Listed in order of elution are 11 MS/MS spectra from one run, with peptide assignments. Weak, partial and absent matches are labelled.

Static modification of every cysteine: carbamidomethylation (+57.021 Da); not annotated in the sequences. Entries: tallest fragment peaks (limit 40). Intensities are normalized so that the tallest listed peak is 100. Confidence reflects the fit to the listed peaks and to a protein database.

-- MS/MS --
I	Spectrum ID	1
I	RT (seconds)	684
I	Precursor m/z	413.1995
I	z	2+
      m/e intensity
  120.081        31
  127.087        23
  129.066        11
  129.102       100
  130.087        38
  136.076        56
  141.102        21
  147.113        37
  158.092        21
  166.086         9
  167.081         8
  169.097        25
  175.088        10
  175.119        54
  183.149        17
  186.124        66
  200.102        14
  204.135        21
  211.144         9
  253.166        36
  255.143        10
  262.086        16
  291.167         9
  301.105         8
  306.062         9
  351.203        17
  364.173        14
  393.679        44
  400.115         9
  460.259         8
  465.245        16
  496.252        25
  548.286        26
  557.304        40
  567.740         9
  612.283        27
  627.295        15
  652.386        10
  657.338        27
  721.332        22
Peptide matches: {"NVM[Oxidation]NFGK": "strong, 95%"}
Modifications: oxidation on M3; Theoretical neutral mass: 824.3851 Da; Precursor error: -0.8 ppm; Share of listed intensity explained: 39%; Bonds covered: 5 of 6; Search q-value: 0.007; Order taken from the database: N1-V2
Annotated peaks: 120.08 is imm(F); 129.10 is y1-18; 130.09 is y1-17; 147.11 is y1; 186.12 is a2; 204.14 is y2; 351.20 is y3; 465.25 is y4; 548.29 is y5-64; 612.28 is y5

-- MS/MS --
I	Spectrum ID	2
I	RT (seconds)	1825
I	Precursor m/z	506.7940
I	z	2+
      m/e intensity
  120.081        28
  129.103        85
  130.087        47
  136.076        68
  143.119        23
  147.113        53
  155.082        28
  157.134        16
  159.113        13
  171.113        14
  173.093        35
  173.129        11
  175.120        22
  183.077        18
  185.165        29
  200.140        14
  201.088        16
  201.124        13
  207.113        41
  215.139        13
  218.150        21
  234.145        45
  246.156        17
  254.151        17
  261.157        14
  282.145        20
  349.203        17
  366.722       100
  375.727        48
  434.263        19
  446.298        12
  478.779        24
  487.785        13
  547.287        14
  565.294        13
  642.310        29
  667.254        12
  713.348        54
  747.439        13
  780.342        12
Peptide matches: none found

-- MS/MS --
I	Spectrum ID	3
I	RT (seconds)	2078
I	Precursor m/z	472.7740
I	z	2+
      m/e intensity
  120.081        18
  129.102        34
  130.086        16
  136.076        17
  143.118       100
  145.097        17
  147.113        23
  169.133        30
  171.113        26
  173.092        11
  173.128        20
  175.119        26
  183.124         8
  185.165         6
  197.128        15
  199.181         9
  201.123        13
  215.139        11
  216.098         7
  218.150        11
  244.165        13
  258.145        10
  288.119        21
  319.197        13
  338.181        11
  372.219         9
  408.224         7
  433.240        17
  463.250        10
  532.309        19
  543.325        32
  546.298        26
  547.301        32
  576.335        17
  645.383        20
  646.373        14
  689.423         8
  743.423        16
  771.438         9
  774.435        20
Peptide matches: {"GIELVNTAK": "very strong, 99%"}
Modifications: none; Theoretical neutral mass: 943.5338 Da; Precursor error: -0.4 ppm; Share of listed intensity explained: 41%; Bonds covered: 6 of 8; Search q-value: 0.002; Order taken from the database: G1-I2, E3-L4
Annotated peaks: 129.10 is y1-18; 130.09 is y1-17; 143.12 is a2; 147.11 is y1; 171.11 is b2; 201.12 is y2-17; 218.15 is y2; 258.15 is y5-17(2+); 319.20 is y3; 433.24 is y4; 532.31 is y5; 774.44 is y7

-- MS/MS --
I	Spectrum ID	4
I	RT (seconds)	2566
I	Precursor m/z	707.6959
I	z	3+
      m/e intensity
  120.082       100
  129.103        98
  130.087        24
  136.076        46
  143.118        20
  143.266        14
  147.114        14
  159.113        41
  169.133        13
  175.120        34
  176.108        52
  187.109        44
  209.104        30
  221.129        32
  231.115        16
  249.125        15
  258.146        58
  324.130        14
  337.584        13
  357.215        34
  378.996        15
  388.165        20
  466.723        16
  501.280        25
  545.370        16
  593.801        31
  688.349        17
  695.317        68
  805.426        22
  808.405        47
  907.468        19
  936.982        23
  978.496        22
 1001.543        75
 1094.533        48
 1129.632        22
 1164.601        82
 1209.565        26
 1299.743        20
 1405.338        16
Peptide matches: {"FTENCGIGIKPVSQEGTKR": "strong, 90%"}
Modifications: only the fixed ones; Theoretical neutral mass: 2120.0684 Da; Precursor error: -1.2 ppm; Share of listed intensity explained: 32%; Bonds covered: 6 of 18; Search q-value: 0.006; Order taken from the database: F1-T2, E3-I7, G8-I9, P11-V12, S13-K18
Annotated peaks: 120.08 is imm(F); 175.12 is y1; 221.13 is a2; 231.12 is b2-18; 249.13 is b2; 388.17 is internal CGIG; 501.28 is y9(2+); 805.43 is y7; 936.98 is y17(2+); 978.50 is y18-18(2+); 1001.54 is y9; 1129.63 is y10; 1299.74 is y12

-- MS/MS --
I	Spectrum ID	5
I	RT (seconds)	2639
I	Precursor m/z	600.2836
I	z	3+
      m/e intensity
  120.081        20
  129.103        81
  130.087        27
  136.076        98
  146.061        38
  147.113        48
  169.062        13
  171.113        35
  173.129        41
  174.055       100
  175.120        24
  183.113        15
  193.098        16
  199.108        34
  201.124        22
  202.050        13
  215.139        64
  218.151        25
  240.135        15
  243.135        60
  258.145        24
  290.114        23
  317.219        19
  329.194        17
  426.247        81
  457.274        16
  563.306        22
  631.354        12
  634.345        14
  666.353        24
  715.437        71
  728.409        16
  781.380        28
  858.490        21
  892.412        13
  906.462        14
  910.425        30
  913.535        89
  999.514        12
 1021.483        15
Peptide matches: no confident match

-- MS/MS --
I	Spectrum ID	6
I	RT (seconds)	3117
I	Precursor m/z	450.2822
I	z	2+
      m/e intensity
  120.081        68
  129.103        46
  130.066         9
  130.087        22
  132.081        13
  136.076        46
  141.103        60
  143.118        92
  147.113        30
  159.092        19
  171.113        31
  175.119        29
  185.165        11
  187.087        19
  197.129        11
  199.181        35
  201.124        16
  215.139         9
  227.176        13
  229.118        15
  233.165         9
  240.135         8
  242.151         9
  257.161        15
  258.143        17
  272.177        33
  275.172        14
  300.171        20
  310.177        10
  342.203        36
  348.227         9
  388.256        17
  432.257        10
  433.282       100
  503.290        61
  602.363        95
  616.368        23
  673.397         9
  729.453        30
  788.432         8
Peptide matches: {"AVLIDLQK": "strong, 95%"}
Modifications: none; Theoretical neutral mass: 898.5488 Da; Precursor error: +1.2 ppm; Share of listed intensity explained: 35%; Bonds covered: 5 of 7; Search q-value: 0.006; Order taken from the database: A1-V2, I4-D5
Annotated peaks: 129.10 is y1-18; 130.09 is y1-17; 143.12 is a2; 147.11 is y1; 171.11 is b2; 257.16 is y2-18; 258.14 is y2-17; 275.17 is y2; 300.17 is y5-17(2+); 342.20 is internal LID; 388.26 is y3; 616.37 is y5; 729.45 is y6

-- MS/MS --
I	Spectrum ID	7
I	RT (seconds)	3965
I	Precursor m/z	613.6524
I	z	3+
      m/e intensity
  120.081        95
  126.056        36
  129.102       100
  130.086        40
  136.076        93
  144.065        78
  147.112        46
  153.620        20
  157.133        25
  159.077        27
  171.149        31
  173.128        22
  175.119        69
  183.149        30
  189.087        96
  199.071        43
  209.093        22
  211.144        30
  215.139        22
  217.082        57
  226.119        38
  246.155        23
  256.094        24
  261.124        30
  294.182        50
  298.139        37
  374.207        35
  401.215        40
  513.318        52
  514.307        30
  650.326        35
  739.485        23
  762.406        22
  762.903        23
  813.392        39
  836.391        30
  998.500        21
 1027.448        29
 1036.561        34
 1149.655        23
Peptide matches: {"DTVDSATLDKEKEIFK": "strong, 90%"}
Modifications: none; Theoretical neutral mass: 1837.9309 Da; Precursor error: +2.4 ppm; Share of listed intensity explained: 41%; Bonds covered: 6 of 15; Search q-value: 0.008; Order taken from the database: D1-T2, D4-T7, D9-I14
Annotated peaks: 120.08 is imm(F); 129.10 is y1-18; 130.09 is y1-17; 147.11 is y1; 189.09 is a2; 199.07 is b2-18; 217.08 is b2; 294.18 is y2; 298.14 is b3-18; 762.41 is y13(2+); 762.90 is y13(2+) M+1; 1036.56 is y8; 1149.66 is y9

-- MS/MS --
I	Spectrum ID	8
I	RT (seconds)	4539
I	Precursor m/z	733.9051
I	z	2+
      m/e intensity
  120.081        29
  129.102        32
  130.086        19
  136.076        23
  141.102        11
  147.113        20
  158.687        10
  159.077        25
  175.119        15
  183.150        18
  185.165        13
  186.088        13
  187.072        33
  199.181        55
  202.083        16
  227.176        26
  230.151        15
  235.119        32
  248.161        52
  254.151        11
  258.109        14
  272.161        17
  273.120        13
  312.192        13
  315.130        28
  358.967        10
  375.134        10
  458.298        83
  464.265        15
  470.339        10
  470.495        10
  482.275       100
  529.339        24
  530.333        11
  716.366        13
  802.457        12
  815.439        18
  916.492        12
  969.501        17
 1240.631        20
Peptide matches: {"LITGLMENIPHTK": "moderate, 80%", "something unlisted": "very weak, 20%"}
Annotated peaks: 129.10 is y1-18; 130.09 is y1-17; 147.11 is y1; 199.18 is a2; 227.18 is b2; 230.15 is y2-18; 248.16 is y2; 254.15 is internal ITG-18; 272.16 is internal ITG; 375.13 is internal MEN; 464.27 is y4-18; 482.28 is y4; 969.50 is y8; 1240.63 is y11

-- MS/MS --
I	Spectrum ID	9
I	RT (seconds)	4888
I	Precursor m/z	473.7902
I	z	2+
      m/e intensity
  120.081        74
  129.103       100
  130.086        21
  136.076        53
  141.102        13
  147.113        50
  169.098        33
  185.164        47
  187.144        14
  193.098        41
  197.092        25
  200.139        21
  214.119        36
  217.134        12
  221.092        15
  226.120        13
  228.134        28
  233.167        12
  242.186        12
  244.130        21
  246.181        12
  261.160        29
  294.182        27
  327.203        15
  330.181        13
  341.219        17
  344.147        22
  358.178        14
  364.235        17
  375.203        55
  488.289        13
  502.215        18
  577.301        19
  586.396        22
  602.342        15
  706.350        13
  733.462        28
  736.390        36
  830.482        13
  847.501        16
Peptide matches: {"VNFINLVK": "strong, 90%"}
Modifications: none; Theoretical neutral mass: 945.5648 Da; Precursor error: +1.2 ppm; Share of listed intensity explained: 47%; Bonds covered: 5 of 7; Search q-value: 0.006; Order taken from the database: I4-L6
Annotated peaks: 120.08 is imm(F); 129.10 is y1-18; 130.09 is y1-17; 147.11 is y1; 197.09 is b2-17; 214.12 is b2; 246.18 is y2; 327.20 is internal NLV; 341.22 is internal INL; 375.20 is internal NFI; 488.29 is internal FINL; 586.40 is y5; 733.46 is y6; 830.48 is y7-17; 847.50 is y7

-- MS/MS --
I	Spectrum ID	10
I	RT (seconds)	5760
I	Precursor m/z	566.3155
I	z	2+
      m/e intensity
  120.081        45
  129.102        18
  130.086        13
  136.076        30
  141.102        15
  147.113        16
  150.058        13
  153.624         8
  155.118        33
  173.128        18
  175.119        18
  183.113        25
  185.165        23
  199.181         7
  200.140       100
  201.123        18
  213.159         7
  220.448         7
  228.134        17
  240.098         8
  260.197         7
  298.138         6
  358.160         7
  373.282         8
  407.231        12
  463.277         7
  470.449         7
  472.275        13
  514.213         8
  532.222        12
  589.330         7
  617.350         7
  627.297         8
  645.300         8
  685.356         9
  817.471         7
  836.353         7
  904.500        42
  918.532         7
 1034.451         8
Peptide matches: {"NISSLEDLIK": "strong, 95%"}
Modifications: none; Theoretical neutral mass: 1130.6183 Da; Precursor error: -1.6 ppm; Share of listed intensity explained: 40%; Bonds covered: 6 of 9; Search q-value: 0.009; Order taken from the database: N1-I2, S4-L5, E6-D7
Annotated peaks: 129.10 is y1-18; 130.09 is y1-17; 147.11 is y1; 200.14 is a2; 228.13 is b2; 260.20 is y2; 298.14 is b3-17; 358.16 is internal LED; 373.28 is y3; 617.35 is y5; 627.30 is b6-17; 817.47 is y7; 904.50 is y8

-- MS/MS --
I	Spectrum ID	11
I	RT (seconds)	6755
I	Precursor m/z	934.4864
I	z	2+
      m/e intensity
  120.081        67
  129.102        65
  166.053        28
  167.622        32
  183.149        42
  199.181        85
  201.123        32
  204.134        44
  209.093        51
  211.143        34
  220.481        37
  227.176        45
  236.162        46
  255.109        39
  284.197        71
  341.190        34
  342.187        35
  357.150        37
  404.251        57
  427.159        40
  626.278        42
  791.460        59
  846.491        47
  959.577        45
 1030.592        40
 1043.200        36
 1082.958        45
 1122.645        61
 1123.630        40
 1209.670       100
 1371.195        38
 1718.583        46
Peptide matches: unidentified

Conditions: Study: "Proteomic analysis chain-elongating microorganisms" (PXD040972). Cell pellets lysed by bead beating in TEAB/NaDOC/B-PER, TCA precipitation, reduction, alkylation, trypsin digestion, HLB SPE; nanoLC C18 (EASY-nLC 1200) with Q Exactive Plus Orbitrap, DDA top 10, label-free quantification. Proteolytic enzyme: trypsin. Tandem mass spectra were obtained by HCD.